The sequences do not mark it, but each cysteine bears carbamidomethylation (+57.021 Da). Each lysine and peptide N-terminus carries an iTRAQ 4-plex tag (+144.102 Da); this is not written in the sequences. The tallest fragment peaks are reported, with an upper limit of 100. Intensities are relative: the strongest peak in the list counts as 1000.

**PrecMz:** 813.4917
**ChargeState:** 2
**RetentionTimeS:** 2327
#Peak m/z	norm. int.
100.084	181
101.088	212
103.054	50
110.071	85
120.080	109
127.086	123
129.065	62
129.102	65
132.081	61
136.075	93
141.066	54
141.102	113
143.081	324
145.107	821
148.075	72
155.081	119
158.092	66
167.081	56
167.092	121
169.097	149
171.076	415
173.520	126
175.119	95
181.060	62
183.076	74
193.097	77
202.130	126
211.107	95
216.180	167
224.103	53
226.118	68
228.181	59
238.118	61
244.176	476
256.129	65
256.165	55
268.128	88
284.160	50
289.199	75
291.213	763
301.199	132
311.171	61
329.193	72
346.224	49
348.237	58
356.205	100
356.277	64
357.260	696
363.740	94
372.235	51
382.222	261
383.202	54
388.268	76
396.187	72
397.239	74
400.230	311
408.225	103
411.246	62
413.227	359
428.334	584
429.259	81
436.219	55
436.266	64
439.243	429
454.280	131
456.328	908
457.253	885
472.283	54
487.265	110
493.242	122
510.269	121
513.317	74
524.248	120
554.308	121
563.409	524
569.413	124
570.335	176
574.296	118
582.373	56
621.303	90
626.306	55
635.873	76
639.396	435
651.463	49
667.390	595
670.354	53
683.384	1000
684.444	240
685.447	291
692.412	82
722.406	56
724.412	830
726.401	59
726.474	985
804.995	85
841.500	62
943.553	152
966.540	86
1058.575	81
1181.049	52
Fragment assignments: {"immonium Y": 136.075, "tag ion": 145.107, "a1": 216.180, "b1": 244.176, "y1": 291.213, "b2": 357.260, "a3": 428.334, "b3": 456.328, "y2": 563.409, "b4": 569.413, "b5": 684.444, "y3": 726.474, "y4": 841.500}
Best candidate: VLVLDTDYKK (prob. 99%)
Molecular formula: C67[13C]9H128N15[15N]3O20; Calculated mass: 1624.9765 Da; Precursor error: -4.7 ppm; Backbone bonds with an ion: 9 of 9; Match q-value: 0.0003; Organism: Bos taurus; Neutral mass: 1624.969 Da; Residues the ladder does not order: none

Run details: Organism of origin: Homo sapiens. The protease used was trypsin. Run on LTQ Orbitrap, fragmented with HCD.